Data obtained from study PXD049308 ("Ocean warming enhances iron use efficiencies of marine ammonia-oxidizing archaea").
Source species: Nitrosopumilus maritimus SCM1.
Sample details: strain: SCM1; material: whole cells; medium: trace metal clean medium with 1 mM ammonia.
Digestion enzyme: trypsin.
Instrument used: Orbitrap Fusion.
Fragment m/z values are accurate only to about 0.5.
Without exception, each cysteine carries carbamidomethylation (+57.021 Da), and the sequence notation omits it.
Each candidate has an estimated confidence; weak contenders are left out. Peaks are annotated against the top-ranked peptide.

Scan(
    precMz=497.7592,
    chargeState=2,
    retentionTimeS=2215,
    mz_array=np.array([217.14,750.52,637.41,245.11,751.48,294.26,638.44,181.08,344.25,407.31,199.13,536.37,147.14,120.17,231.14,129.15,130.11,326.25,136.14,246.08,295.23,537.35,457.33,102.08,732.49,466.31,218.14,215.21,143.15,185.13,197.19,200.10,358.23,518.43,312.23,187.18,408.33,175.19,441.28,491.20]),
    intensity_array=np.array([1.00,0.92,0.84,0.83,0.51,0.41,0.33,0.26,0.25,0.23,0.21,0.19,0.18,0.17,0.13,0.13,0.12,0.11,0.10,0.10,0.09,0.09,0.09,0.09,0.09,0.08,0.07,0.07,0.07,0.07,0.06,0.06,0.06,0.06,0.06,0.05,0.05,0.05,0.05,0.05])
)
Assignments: 147.14 -> y1 +K | 294.26 -> y2 +F | 407.31 -> y3 +L | 536.37 -> y4 +E | 637.41 -> y5 +T | 750.52 -> y6 +L | 245.11 -> b2 +DE | 358.23 -> b3 +L | 129.15 -> y1-H2O | 518.43 -> y4-H2O | 732.49 -> y6-H2O | 441.28 -> b4-H2O | 217.14 -> a2 | 120.17 -> F immonium | 408.33 -> y3 M+1 | 537.35 -> y4 M+1 | 638.44 -> y5 M+1 | 751.48 -> y6 M+1
Candidate: DELTELFK
Certainty: almost certain, 99%
Molecular formula: C45H71N9O16; Precursor error: +2.0 ppm; Explained intensity: 73%; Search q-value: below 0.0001; Protein: Tyrosine--tRNA ligase (Nmar_1751, A9A2X0); Organism: Nitrosopumilus maritimus